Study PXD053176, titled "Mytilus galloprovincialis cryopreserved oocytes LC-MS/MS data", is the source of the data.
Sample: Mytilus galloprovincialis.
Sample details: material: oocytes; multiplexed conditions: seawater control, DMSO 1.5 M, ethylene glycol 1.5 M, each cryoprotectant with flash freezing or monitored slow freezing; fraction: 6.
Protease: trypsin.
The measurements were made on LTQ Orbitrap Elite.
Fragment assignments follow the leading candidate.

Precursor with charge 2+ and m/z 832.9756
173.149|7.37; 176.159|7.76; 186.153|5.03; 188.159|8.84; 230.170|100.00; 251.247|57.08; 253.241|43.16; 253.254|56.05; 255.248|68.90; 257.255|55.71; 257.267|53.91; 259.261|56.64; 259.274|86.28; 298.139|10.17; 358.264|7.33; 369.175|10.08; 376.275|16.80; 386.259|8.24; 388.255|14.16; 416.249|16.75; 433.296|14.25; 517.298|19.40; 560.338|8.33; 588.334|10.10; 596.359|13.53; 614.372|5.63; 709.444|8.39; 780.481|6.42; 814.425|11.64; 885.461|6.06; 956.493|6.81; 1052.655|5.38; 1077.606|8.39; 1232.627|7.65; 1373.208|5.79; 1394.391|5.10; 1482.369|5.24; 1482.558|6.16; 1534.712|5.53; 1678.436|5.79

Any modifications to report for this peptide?
Reportable modification: yes; a TMT 6/10/11-plex tag on the N-terminus and a TMT 6/10/11-plex tag on K11.

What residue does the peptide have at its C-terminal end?
K, that is, lysine.

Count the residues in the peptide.
Residue count: 11.

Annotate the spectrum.
230.17 intact tag
358.26 y1-H2O
376.28 y1
388.26 a1
416.25 b1
433.30 y2
517.30 b2
560.34 a3
588.33 b3
596.36 y3
709.44 y4
780.48 y5
814.43 b5
885.46 b6
956.49 b7
1077.61 y8

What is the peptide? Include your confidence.
(tmt)-WTAPEAALYGK(tmt) (very strong)

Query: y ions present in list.
y1, y2, y3, y4, y5 and y8.

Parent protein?
Protein kinase domain-containing protein (MGAL_10B046898, A0A8B6HK49), residues 128 to 138.